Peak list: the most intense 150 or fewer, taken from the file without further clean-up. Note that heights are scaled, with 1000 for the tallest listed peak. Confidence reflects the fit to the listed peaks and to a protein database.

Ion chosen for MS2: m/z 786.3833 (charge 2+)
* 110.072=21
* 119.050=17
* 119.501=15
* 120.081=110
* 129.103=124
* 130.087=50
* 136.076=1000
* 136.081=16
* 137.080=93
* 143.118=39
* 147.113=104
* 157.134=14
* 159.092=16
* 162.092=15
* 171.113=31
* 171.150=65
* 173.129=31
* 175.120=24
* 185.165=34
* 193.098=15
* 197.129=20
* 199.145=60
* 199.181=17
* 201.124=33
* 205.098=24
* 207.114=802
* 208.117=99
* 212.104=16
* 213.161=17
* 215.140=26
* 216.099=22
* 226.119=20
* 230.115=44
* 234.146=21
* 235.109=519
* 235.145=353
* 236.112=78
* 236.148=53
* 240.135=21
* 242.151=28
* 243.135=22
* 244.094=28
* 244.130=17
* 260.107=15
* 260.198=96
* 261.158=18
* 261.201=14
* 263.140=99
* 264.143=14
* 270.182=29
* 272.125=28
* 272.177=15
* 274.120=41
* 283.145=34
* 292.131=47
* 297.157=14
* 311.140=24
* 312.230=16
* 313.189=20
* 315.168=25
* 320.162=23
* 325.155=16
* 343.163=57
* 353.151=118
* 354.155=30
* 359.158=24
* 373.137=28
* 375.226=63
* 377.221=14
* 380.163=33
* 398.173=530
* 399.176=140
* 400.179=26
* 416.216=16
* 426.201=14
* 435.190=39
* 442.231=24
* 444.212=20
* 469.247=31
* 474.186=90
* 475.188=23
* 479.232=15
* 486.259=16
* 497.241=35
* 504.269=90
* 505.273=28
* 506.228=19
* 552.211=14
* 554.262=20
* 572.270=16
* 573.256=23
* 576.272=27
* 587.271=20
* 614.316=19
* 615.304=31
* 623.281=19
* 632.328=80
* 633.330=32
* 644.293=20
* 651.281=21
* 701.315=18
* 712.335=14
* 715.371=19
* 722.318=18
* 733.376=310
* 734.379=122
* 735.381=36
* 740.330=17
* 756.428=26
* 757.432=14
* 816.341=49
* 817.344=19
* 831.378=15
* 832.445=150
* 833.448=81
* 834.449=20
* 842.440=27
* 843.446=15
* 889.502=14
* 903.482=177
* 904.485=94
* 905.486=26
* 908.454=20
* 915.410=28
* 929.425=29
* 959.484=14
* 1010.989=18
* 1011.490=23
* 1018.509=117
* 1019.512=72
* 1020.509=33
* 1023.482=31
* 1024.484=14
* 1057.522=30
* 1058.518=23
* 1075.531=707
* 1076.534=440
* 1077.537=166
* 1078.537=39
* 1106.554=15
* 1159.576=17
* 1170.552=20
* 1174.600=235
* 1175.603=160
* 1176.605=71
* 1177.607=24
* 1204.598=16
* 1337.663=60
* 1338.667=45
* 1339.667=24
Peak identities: y1 = 147.11; y2 = 260.20; y3 = 375.23; y4 = 504.27; y5 = 632.33; y6 = 733.38; y7 = 832.45; y8 = 903.48; y9 = 1018.51; y10 = 1075.53; y11 = 1174.60; y12 = 1337.66; b2 = 235.11; b3 = 398.17; b4 = 497.24; b5 = 554.26; b7 = 740.33; y1-H2O = 129.10; y1-NH3 = 130.09; y4-H2O = 486.26; y5-H2O = 614.32; y5-NH3 = 615.30; y6-H2O = 715.37; y10-H2O = 1057.52; b3-H2O = 380.16; b4-H2O = 479.23; b6-H2O = 651.28; b7-H2O = 722.32; a2 = 207.11; a4 = 469.25; a7 = 712.34; int. AV-CO = 143.12; int. AV = 171.11; int. VT-CO = 173.13; int. VT = 201.12; int. TQ-H2O = 212.10; int. TQ = 230.12; int. YV-CO = 235.15; int. GDA = 244.09; int. YV = 263.14; int. VGD = 272.13; int. FY-CO = 283.15; int. FY = 311.14; int. YVG = 320.16; int. VGDA = 343.16; int. TQE = 359.16; int. QED = 373.14; int. YVGD = 435.19; int. TQED = 474.19; Imm-F = 120.08; Imm-Y = 136.08; Imm-Y M+1 = 137.08; a2 M+1 = 208.12; b2 M+1 = 236.11; int. YV-CO M+1 = 236.15; y2 M+1 = 261.20; int. YV M+1 = 264.14; b3 M+1 = 399.18; b3 M+2 = 400.18; int. TQED M+1 = 475.19; y4 M+1 = 505.27; y5 M+1 = 633.33; y6 M+1 = 734.38; y6 M+2 = 735.38; y7 M+1 = 833.45; y7 M+2 = 834.45; y8 M+1 = 904.49; y8 M+2 = 905.49; y9 M+1 = 1019.51; y9 M+2 = 1020.51; y10-H2O M+1 = 1058.52; y10 M+1 = 1076.53; y10 M+2 = 1077.54; y10 M+3 = 1078.54; y11 M+1 = 1175.60; y11 M+2 = 1176.61; y11 M+3 = 1177.61; y12 M+1 = 1338.67; y12 M+2 = 1339.67
Assignment: SFYVGDAVTQEDIK
Confidence: 0.99
Mods: none
Calculated mass: 1570.7515 Da
Mass error: +0.3 ppm
Cleavages seen: 12 of 13
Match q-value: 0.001

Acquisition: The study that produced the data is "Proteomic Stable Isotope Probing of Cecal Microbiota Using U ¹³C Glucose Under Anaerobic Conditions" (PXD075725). Proteomic stable isotope probing was used to identify active members of mouse cecal microbiota that assimilate carbon from glucose. Cecal microbiota were incubated anaerobically in deoxygenated M9 medium with 100% U-13C glucose, and proteins were analysed by metaproteomics to measure 13C incorporation. Sample conditions: organism: mouse cecal microbiota; treatment: 100% U-13C glucose labelling; medium: deoxygenated M9 medium with 0.3 g/L sodium thioglycolate; setting: anaerobic incubation. The protein sample was treated with trypsin for digestion. Instrument = Orbitrap Fusion Lumos; fragmentation = HCD.